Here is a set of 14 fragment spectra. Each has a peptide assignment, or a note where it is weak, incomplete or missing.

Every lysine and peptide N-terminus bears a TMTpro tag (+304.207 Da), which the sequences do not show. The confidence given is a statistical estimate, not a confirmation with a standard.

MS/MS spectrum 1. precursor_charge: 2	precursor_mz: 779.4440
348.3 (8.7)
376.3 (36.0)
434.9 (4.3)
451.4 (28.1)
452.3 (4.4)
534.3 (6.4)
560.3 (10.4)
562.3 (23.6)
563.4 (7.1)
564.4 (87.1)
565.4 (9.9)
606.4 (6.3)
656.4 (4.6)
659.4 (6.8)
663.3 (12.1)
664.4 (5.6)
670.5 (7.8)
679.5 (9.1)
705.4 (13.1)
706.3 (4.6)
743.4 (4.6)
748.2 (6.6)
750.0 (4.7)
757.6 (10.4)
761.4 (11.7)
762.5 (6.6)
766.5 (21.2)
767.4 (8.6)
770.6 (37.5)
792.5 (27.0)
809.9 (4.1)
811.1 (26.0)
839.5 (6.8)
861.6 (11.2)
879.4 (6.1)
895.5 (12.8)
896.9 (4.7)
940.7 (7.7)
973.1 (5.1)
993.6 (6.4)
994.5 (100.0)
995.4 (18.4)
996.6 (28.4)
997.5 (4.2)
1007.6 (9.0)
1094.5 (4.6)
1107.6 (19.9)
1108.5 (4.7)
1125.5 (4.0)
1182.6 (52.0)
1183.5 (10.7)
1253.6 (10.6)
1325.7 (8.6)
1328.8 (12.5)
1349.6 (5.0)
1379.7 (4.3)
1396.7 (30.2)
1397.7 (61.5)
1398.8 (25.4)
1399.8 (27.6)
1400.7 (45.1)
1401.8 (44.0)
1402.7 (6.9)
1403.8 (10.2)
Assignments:
  451.4 y(1)+ +K
  564.4 y(2)+ +L
  679.5 y(3)+ +D
  766.5 y(4)+ +S
  895.5 y(5)+ +E
  996.6 y(6)+ +T
  1182.6 y(7)+ +W
  376.3 b(1)+ +A
  562.3 b(2)+ +W
  663.3 b(3)+ +T
  792.5 b(4)+ +E
  879.4 b(5)+ +S
  994.5 b(6)+ +D
  1107.6 b(7)+ +L
  348.3 a(1)+
  534.3 a(2)+
  770.6 prec-H2O++
  452.3 y(1)+ isotope
  563.4 b(2)+ isotope
  565.4 y(2)+ isotope
  664.4 b(3)+ isotope
  767.4 y(4)+ isotope
  995.4 b(6)+ isotope
  997.5 y(6)+ isotope
  1108.5 b(7)+ isotope
  1183.5 y(7)+ isotope
Assignment: AWTESDLK (confidence 0.99)
Calculated mass: 1556.8696 Da | Matched intensity: 55% | Organism: Drosophila melanogaster

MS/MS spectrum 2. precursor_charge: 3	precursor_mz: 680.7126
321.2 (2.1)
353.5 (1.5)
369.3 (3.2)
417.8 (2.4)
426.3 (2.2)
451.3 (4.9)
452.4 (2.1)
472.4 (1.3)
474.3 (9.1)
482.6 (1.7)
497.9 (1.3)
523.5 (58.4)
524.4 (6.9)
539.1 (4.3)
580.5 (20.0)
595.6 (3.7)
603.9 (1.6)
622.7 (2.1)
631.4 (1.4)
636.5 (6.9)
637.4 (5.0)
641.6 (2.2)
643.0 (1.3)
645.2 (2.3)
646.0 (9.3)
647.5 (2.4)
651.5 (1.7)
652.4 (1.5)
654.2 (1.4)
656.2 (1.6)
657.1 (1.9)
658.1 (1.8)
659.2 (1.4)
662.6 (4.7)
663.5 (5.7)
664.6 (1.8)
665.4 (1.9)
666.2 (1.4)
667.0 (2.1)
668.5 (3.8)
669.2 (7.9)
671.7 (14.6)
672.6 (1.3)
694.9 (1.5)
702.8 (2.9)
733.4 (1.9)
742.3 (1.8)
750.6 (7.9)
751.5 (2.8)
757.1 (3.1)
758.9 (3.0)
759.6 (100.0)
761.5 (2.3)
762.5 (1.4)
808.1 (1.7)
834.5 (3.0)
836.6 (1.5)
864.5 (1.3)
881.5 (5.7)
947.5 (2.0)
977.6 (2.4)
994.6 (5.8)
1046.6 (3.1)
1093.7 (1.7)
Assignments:
  369.3 y(3)+ +PPR
  426.3 y(4)+ +G
  523.5 y(5)+ +P
  636.5 y(6)+ +L
  881.5 y(8)+ +MN
  994.6 y(9)+ +I
  1093.7 y(10)+ +V
  834.5 b(5)+
  947.5 b(6)+ +L
  474.3 b(6)++
  1046.6 b(7)+ +V
  580.5 b(8)++ +I
  646.0 b(9)++ +M
  759.6 b(11)++ +NL
  524.4 y(5)+ isotope
Assignment: SQDAQLVIMNLPGPPR (confidence 0.99)
Calculated mass: 2039.1158 Da | Matched intensity: 64% | Organism: Drosophila melanogaster

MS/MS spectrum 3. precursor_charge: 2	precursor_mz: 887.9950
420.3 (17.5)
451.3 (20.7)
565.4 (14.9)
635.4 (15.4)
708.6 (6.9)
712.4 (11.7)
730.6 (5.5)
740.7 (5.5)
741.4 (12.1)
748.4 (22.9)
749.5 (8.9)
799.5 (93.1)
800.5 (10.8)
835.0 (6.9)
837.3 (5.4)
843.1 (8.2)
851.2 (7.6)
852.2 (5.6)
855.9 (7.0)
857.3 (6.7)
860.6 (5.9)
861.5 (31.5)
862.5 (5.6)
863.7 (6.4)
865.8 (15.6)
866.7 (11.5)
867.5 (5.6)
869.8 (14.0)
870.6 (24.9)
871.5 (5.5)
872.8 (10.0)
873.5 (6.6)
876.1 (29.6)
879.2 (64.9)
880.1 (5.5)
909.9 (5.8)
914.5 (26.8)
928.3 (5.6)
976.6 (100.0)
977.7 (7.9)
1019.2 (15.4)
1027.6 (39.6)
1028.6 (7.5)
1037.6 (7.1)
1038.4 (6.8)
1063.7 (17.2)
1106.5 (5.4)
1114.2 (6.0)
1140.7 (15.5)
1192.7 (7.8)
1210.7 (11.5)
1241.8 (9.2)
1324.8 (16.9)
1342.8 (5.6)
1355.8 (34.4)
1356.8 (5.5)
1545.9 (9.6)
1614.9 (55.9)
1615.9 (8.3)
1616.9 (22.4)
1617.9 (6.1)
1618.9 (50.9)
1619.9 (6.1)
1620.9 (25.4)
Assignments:
  451.3 y(1)+ +K
  565.4 y(2)+ +N
  712.4 y(3)+ +F
  799.5 y(4)+ +S
  914.5 y(5)+ +D
  1027.6 y(6)+ +L
  1140.7 y(7)+ +I
  1241.8 y(8)+ +T
  1355.8 y(9)+ +N
  420.3 b(1)+ +D
  635.4 b(3)+ +NT
  748.4 b(4)+ +I
  861.5 b(5)+ +L
  976.6 b(6)+ +D
  1063.7 b(7)+ +S
  1210.7 b(8)+ +F
  1324.8 b(9)+ +N
  1192.7 b(8)-H2O+
  879.2 prec-H2O++
  749.5 b(4)+ isotope
  800.5 y(4)+ isotope
  862.5 b(5)+ isotope
  977.7 b(6)+ isotope
  1028.6 y(6)+ isotope
  1356.8 y(9)+ isotope
Assignment: DNTILDSFNK (confidence 0.99)
Calculated mass: 1773.9758 Da | Matched intensity: 57% | Organism: Drosophila melanogaster

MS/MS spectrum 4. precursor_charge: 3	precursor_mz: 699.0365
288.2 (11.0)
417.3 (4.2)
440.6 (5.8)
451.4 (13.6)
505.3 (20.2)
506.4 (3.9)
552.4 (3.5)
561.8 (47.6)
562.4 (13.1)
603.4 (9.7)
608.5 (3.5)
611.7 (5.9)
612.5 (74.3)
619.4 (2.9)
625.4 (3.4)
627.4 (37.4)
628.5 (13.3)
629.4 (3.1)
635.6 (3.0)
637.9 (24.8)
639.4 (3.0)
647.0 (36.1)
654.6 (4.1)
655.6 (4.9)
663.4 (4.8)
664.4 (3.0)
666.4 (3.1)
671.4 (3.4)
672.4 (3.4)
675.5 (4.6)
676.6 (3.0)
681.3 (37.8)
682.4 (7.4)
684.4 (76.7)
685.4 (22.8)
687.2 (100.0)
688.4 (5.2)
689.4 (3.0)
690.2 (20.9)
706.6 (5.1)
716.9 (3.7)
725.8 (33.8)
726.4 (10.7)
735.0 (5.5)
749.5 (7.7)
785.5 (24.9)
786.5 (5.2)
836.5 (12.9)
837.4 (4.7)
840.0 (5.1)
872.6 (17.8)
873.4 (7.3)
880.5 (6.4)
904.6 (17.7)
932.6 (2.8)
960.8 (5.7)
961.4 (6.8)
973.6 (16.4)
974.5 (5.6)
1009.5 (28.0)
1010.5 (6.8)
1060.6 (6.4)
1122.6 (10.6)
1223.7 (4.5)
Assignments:
  288.2 y(2)+ +IR
  417.3 y(3)+ +E
  627.4 y(5)+ +PL
  684.4 y(6)+ +G
  785.5 y(7)+ +T
  872.6 y(8)+ +S
  973.6 y(9)+ +T
  749.5 b(4)+
  880.5 b(5)+ +M
  1009.5 b(6)+ +E
  505.3 b(6)++
  1122.6 b(7)+ +I
  561.8 b(7)++
  1223.7 b(8)+ +T
  612.5 b(8)++
  735.0 b(11)++ +STG
  840.0 b(13)++ +PL
  904.6 b(14)++ +E
  666.4 y(6)-H2O+
  836.5 y(15)-H2O++
  603.4 b(8)-H2O++
  647.0 b(9)-H2O++
  725.8 b(11)-H2O++
  628.5 y(5)+ isotope
  685.4 y(6)+ isotope
  786.5 y(7)+ isotope
  873.4 y(8)+ isotope
  974.5 y(9)+ isotope
  1010.5 b(6)+ isotope
Assignment: TDDIMEITSTGPLEIR (confidence 0.99)
Calculated mass: 2094.0839 Da | Matched intensity: 63% | Organism: Drosophila melanogaster

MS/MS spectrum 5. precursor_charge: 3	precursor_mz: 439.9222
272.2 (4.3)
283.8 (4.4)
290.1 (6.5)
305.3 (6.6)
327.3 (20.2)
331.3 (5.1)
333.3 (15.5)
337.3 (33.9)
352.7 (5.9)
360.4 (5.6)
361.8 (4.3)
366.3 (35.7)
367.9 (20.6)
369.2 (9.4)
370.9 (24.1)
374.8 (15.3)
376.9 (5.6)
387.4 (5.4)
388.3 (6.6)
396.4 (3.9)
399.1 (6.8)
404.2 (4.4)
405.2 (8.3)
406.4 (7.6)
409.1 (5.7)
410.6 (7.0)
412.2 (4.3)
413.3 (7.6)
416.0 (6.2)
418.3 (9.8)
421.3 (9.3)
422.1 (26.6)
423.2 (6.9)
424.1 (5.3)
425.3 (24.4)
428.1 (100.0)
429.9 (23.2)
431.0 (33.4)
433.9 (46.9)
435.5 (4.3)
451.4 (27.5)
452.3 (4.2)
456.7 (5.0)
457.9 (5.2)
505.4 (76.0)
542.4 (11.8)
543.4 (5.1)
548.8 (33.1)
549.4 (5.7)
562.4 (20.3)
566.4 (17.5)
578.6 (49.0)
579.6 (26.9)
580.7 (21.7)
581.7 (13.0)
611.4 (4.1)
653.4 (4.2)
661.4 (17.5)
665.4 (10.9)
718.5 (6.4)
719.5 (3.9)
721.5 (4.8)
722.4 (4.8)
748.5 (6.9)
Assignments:
  451.4 y(1)+ +K
  566.4 y(2)+ +D
  653.4 y(3)+ +S
  327.3 y(3)++
  370.9 y(4)++ +S
  578.6 b(3)+ +SSV
  665.4 b(4)+ +S
  333.3 b(4)++
  367.9 b(5)-H2O++
  425.3 b(6)-H2O++
  452.3 y(1)+ isotope
Assignment: SSVSSDK (confidence 0.80)

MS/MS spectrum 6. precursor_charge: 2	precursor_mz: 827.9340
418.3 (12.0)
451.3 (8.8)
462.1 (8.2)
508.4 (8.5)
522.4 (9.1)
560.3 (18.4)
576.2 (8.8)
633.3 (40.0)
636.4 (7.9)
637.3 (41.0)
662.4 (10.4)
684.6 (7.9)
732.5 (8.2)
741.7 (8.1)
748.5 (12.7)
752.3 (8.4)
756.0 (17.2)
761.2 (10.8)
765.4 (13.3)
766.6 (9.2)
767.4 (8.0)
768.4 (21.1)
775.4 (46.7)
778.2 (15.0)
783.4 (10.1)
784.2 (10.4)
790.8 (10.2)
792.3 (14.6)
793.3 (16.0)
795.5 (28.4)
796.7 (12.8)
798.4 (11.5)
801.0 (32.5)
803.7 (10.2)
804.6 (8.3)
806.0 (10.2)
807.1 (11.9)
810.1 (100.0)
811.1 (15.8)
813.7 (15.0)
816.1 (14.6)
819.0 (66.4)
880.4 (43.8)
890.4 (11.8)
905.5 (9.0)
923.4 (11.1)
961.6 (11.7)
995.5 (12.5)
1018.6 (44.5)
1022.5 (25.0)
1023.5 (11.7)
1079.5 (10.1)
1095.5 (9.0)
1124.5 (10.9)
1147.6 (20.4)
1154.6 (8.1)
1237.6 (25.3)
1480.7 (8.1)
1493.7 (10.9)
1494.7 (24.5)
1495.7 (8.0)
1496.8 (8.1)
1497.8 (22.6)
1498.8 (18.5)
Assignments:
  508.4 y(4)+
  637.3 y(5)+ +E
  752.3 y(6)+ +D
  880.4 y(7)+ +Q
  995.5 y(8)+ +D
  1124.5 y(9)+ +E
  1237.6 y(10)+ +L
  418.3 b(1)+ +I
  775.4 b(4)+ +LED
  1018.6 b(6)+ +QD
  1147.6 b(7)+ +E
  1480.7 b(10)+ +LGY
  819.0 prec-H2O++
Assignment: ILEDQDELGYR (confidence 0.99)
Calculated mass: 1653.8535 Da | Matched intensity: 31% | Organism: Drosophila melanogaster

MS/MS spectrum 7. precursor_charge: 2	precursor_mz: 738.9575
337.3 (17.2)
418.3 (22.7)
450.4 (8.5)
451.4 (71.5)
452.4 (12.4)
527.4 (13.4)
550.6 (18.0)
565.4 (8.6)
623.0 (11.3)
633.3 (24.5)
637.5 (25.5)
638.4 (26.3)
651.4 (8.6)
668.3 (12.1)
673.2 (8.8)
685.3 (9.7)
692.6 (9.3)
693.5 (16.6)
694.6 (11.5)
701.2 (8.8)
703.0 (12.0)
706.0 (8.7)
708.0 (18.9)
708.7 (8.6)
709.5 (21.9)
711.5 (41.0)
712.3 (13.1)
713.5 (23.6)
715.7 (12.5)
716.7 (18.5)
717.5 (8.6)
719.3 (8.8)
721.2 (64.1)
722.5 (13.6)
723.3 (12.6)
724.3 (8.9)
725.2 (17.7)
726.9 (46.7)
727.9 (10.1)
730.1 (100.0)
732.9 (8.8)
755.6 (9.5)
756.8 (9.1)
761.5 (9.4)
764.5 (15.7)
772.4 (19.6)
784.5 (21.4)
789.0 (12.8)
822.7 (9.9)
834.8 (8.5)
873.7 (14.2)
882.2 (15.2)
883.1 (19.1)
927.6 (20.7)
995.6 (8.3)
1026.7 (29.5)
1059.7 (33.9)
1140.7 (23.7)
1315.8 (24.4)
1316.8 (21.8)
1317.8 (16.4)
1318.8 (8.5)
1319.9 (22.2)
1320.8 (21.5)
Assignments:
  451.4 y(1)+ +K
  550.6 y(2)+ +V
  713.5 y(3)+ +Y
  784.5 y(4)+ +A
  1059.7 y(6)+ +FQ
  418.3 b(1)+ +L
  565.4 b(2)+ +F
  693.5 b(3)+ +Q
  764.5 b(4)+ +A
  927.6 b(5)+ +Y
  1026.7 b(6)+ +V
  730.1 prec-H2O++
  452.4 y(1)+ isotope
Assignment: LFQAYVK (confidence 0.98)
Calculated mass: 1475.8997 Da | Matched intensity: 32% | Organism: Drosophila melanogaster

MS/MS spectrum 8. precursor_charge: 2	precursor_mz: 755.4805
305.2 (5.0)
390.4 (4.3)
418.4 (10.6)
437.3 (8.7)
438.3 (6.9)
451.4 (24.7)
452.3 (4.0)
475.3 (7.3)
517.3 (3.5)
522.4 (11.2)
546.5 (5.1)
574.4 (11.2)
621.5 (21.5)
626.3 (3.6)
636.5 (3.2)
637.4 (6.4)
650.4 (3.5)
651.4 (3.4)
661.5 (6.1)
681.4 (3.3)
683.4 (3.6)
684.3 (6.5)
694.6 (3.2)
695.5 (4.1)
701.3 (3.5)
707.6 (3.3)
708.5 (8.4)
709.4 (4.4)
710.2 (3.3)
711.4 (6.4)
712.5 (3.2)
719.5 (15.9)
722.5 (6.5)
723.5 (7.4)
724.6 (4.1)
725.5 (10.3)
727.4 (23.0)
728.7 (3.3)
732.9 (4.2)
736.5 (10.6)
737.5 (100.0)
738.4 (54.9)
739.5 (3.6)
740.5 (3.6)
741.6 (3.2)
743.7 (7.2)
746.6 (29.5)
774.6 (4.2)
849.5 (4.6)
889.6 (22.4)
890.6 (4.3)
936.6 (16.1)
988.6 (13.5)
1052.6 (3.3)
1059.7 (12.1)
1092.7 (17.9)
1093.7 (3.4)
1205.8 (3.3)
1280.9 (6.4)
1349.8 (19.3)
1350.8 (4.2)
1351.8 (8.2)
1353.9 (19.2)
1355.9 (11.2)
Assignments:
  451.4 y(1)+ +K
  522.4 y(2)+ +A
  621.5 y(3)+ +V
  736.5 y(4)+ +D
  849.5 y(5)+ +L
  936.6 y(6)+ +S
  1092.7 y(8)+ +GV
  418.4 b(1)+ +L
  475.3 b(2)+ +G
  574.4 b(3)+ +V
  661.5 b(4)+ +S
  774.6 b(5)+ +L
  889.6 b(6)+ +D
  988.6 b(7)+ +V
  1059.7 b(8)+ +A
  719.5 y(4)-NH3+
  390.4 a(1)+
  546.5 a(3)+
  746.6 prec-H2O++
  452.3 y(1)+ isotope
  890.6 b(6)+ isotope
  1093.7 y(8)+ isotope
Assignment: LGVSLDVAK (confidence 0.99)
Calculated mass: 1508.9423 Da | Matched intensity: 39%

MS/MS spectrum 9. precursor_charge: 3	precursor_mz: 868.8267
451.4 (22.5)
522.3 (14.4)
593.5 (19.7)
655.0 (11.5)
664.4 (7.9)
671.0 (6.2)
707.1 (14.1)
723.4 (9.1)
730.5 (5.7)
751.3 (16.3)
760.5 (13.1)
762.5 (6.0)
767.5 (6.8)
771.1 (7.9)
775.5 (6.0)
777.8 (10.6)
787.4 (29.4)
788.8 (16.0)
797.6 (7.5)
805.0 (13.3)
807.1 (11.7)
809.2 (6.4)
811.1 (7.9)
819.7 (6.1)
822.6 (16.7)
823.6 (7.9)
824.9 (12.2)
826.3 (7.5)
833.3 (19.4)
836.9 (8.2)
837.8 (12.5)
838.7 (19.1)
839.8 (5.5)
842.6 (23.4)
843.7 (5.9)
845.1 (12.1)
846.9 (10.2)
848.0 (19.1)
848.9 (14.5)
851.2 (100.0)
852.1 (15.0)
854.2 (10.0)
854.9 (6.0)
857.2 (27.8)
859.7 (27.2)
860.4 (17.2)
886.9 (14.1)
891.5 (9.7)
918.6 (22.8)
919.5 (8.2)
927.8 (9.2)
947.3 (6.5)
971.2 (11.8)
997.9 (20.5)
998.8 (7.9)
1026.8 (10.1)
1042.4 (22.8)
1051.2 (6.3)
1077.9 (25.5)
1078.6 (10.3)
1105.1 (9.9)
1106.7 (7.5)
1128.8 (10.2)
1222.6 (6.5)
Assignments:
  451.4 y(1)+ +K
  522.3 y(2)+ +A
  593.5 y(3)+ +A
  664.4 y(4)+ +A
  822.6 y(6)+ +AS
  787.4 b(5)+
  1026.8 b(8)+ +PAA
  655.0 b(12)++
  777.8 b(15)++ +SSA
  927.8 b(19)++
  971.2 b(20)++ +S
  1042.4 b(22)++ +AA
  1077.9 b(23)++ +A
  891.5 y(7)-H2O+
  1106.7 b(9)-NH3+
  918.6 b(19)-H2O++
  823.6 y(6)+ isotope
Assignment: IANLAPAAPAGGSSAAASASAAAK (confidence 0.90)
Calculated mass: 2603.4528 Da | Matched intensity: 29%

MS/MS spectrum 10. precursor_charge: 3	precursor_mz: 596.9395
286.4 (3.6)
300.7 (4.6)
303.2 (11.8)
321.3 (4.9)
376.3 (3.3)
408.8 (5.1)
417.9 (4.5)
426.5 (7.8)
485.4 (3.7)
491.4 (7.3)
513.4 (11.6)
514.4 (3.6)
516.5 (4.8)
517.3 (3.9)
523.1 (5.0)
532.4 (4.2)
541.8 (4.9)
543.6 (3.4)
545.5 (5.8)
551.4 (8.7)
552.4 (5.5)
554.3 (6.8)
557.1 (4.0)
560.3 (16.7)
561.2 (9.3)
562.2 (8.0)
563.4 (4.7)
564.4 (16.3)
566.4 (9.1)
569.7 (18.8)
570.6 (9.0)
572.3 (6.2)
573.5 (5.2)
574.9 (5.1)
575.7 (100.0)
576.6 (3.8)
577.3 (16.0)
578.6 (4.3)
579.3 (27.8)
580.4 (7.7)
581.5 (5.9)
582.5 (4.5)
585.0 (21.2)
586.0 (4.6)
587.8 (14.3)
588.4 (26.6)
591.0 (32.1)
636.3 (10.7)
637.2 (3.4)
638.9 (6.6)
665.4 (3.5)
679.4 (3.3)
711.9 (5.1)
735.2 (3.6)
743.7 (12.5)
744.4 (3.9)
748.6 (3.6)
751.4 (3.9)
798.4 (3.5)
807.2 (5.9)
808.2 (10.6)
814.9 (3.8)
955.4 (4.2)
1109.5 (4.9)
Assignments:
  303.2 y(2)+ +QR
  579.3 y(4)+ +FE
  636.3 y(5)+ +G
  751.4 y(6)+ +D
  955.4 y(8)+ +M[Oxidation]G
  638.9 y(11)++ +SSM[Oxidation]
  513.4 b(2)+ +AH
  491.4 b(6)++
  577.3 b(8)++ +GD
  679.4 b(10)++ +GF
  743.7 b(11)++ +E
  485.4 a(2)+
  572.3 a(3)+
  808.2 y(7)+ or b(12)++
  591.0 prec-H2O+++
  514.4 b(2)+ isotope
  580.4 y(4)+ isotope
  637.2 y(5)+ isotope
Assignment: AHSSM[Oxidation]M[Oxidation]GDGFEQR (confidence 0.99)
Calculated mass: 1787.7892 Da | Matched intensity: 31% | Organism: Drosophila melanogaster

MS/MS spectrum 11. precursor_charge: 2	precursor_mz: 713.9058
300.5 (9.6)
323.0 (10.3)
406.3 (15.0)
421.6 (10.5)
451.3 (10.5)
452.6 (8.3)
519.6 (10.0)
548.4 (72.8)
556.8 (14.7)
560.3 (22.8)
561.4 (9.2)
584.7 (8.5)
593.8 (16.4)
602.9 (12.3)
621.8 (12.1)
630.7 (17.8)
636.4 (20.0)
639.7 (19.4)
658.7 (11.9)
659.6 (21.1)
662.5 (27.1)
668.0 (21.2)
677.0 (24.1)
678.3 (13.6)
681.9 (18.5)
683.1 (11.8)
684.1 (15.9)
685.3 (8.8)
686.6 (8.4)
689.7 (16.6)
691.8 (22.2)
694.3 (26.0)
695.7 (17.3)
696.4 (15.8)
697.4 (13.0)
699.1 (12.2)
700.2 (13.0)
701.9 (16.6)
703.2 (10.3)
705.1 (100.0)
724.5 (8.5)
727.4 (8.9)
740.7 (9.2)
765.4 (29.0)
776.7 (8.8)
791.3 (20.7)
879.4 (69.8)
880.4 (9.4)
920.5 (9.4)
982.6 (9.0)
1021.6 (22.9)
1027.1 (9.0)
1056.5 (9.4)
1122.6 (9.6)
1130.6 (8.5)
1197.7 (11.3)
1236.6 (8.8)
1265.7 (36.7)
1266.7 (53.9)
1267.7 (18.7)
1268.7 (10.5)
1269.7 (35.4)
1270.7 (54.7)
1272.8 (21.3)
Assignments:
  451.3 y(1)+ +K
  548.4 y(2)+ +P
  662.5 y(3)+ +N
  920.5 y(5)+ +EE
  1021.6 y(6)+ +T
  406.3 b(1)+ +T
  636.4 b(3)+ +TE
  765.4 b(4)+ +E
  879.4 b(5)+ +N
  705.1 prec-H2O++
  880.4 b(5)+ isotope
Assignment: TTEENPK (confidence 0.99)
Calculated mass: 1425.7961 Da | Matched intensity: 31% | Organism: Drosophila melanogaster

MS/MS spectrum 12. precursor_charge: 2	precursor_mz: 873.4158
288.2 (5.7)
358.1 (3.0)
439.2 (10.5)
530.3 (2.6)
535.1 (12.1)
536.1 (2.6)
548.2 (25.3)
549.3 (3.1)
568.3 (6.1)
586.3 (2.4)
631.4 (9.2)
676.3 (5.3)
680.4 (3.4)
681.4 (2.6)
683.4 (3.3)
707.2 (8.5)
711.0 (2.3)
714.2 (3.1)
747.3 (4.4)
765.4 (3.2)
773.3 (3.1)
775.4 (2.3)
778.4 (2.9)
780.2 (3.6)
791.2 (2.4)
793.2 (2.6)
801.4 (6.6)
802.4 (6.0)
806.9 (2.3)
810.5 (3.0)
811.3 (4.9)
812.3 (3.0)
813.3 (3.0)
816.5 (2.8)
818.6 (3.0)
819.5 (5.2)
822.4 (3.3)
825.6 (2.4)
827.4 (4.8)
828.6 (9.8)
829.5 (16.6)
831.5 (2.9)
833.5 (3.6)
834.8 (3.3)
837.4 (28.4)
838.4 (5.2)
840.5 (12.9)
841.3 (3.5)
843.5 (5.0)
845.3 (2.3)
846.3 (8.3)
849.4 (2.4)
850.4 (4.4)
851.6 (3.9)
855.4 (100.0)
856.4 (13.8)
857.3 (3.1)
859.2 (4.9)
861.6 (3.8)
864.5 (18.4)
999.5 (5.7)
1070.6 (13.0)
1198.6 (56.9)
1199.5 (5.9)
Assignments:
  548.2 y(5)+
  676.3 y(6)+ +Q
  747.3 y(7)+ +A
  827.4 b(4)+
  999.5 b(6)+ +TA
  1070.6 b(7)+ +A
  1198.6 b(8)+ +Q
  530.3 y(5)-H2O+
  801.4 y(8)-NH3+
  680.4 b(3)-H2O+
  864.5 prec-H2O++
  549.3 y(5)+ isotope
  1199.5 b(8)+ isotope
Assignment: YTEETAAQPMETA (confidence 0.90)
Calculated mass: 1744.8150 Da | Matched intensity: 30% | Organism: Drosophila melanogaster

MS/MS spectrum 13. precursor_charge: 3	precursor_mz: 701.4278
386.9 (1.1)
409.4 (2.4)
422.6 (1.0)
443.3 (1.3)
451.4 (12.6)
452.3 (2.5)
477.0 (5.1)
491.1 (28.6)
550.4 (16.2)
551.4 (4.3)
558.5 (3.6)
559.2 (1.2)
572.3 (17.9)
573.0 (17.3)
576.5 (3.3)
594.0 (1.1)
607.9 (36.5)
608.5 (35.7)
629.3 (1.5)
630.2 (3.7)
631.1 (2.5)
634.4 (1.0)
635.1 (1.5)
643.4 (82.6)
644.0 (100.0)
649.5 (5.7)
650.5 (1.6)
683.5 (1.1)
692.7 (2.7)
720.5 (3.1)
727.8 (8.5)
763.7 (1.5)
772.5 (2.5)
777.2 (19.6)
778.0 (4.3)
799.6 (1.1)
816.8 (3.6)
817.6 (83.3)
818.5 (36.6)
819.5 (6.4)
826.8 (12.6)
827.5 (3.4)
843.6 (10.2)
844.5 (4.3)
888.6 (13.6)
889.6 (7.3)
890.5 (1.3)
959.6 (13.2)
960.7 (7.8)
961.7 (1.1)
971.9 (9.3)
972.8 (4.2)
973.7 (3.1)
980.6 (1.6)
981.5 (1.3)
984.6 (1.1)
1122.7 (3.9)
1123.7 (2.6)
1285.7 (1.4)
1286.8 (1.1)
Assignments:
  451.4 y(1)+ +K
  550.4 y(2)+ +V
  649.5 y(3)+ +V
  720.5 y(4)+ +A
  817.6 y(5)+ +P
  409.4 y(5)++
  888.6 y(6)+ +A
  959.6 y(7)+ +A
  1122.7 y(8)+ +Y
  576.5 b(3)+ +TVA
  772.5 b(5)+ +PV
  843.6 b(6)+ +A
  980.6 b(7)+ +H
  491.1 b(7)++
  572.3 b(8)++ +Y
  607.9 b(9)++ +A
  643.4 b(10)++ +A
  727.8 b(12)++ +PA
  777.2 b(13)++ +V
  826.8 b(14)++ +V
  558.5 b(3)-H2O+
  452.3 y(1)+ isotope
  551.4 y(2)+ isotope
  650.5 y(3)+ isotope
  818.5 y(5)+ isotope
  844.5 b(6)+ isotope
  889.6 y(6)+ isotope
  960.7 y(7)+ isotope
  1123.7 y(8)+ isotope
Assignment: TVAPVAHYAAPAVVK (confidence 0.99)
Calculated mass: 2101.2545 Da | Matched intensity: 67%

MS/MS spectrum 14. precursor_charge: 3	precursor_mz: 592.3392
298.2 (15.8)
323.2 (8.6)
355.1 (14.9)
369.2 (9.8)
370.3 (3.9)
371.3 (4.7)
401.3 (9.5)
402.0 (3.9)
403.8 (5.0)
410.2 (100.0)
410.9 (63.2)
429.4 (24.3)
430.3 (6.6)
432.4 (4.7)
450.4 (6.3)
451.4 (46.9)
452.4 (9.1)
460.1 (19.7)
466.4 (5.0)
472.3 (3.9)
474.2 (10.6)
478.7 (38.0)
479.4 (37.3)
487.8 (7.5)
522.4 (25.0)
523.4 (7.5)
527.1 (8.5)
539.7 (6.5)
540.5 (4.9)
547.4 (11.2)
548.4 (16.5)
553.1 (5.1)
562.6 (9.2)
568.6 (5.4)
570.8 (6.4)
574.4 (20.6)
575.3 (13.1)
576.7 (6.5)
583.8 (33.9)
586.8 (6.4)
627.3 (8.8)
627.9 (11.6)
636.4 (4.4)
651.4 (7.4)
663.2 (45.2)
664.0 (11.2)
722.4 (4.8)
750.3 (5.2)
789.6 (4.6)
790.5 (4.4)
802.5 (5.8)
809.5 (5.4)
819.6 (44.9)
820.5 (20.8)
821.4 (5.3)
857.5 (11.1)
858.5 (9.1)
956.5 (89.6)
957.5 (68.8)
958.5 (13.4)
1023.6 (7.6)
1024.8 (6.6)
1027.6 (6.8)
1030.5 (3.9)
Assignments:
  451.4 y(1)+ +K
  522.4 y(2)+ +A
  651.4 y(3)+ +E
  722.4 y(4)+ +A
  819.6 y(5)+ +P
  410.2 y(5)++
  460.1 y(6)++ +V
  547.4 b(2)+ +NQ
  857.5 b(4)+ +FY
  429.4 b(4)++
  956.5 b(5)+ +V
  478.7 b(5)++
  627.3 b(8)++ +PAE
  663.2 b(9)++ +A
  802.5 y(5)-NH3+
  401.3 y(5)-H2O++
  452.4 y(1)+ isotope
  523.4 y(2)+ isotope
  820.5 y(5)+ isotope
  957.5 b(5)+ isotope
Assignment: NQFYVPAEAK (confidence 0.99)
Calculated mass: 1773.9911 Da | Matched intensity: 57% | Organism: Drosophila melanogaster

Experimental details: Sample source (organism): Drosophila melanogaster. Streptavidin pull-down of biotinylated proteins from larval brains, on-bead LysC/trypsin digestion, TMTpro labelling, high-pH reversed-phase fractionation; nanoLC C18 on Orbitrap Fusion Lumos, data-dependent SPS-MS3 reporter quantitation. The sample: material: larval brain; extract: streptavidin pull-down of biotinylated proteins. The peptides come from proteins digested with trypsin. Instrument: Orbitrap Fusion Lumos; fragmentation: CID. The fragment scans are low resolution (about ±0.5 m/z).